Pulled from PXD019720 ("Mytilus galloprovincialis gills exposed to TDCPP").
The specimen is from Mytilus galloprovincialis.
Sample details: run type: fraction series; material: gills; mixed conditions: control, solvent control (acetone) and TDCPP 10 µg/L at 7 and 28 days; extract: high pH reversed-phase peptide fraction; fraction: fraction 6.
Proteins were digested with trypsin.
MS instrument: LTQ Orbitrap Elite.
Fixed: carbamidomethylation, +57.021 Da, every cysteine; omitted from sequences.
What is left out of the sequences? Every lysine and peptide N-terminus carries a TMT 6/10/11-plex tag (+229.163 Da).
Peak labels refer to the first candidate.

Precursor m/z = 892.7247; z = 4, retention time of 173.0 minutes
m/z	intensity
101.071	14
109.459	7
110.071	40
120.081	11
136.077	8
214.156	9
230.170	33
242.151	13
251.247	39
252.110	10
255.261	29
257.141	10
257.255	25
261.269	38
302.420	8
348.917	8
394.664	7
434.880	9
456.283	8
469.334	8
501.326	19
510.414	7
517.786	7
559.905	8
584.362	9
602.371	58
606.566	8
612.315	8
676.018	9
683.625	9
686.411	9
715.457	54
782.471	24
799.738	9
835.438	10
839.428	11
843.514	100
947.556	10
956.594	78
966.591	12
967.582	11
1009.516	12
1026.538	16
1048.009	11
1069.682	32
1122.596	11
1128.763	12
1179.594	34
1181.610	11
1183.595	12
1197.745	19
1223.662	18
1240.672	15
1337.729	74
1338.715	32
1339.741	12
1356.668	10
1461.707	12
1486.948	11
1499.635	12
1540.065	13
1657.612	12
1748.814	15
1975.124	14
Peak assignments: b6 (843.514); b7 (956.594); y9 (1337.729); b4 (602.371); b5 (715.457); H immonium (110.071); intact tag (230.170); b8 (1069.682); y4 (782.471); b3 (501.326); b9 (1197.745); y8-NH3 (1223.662); y6 (1026.538); y8 (1240.672); Q immonium (101.071); internal-IQ (242.151); y6-NH3 (1009.516); y7-NH3 (1122.596); F immonium (120.081); internal-NH (252.110); b4-H2O (584.362); internal-IQ-CO (214.156); Y immonium (136.077); internal-LTIQ (456.283)
Peptide candidates:
#1 SALTIQLIQNHFVEEYDPTIEDSYRK, probability 90%
PTMs: only the fixed ones | Monoisotopic mass: 3566.8663 Da | Intensity explained: 56% | Backbone bonds with an ion: 11 of 25 | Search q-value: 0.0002 | Measured neutral mass: 3566.870 Da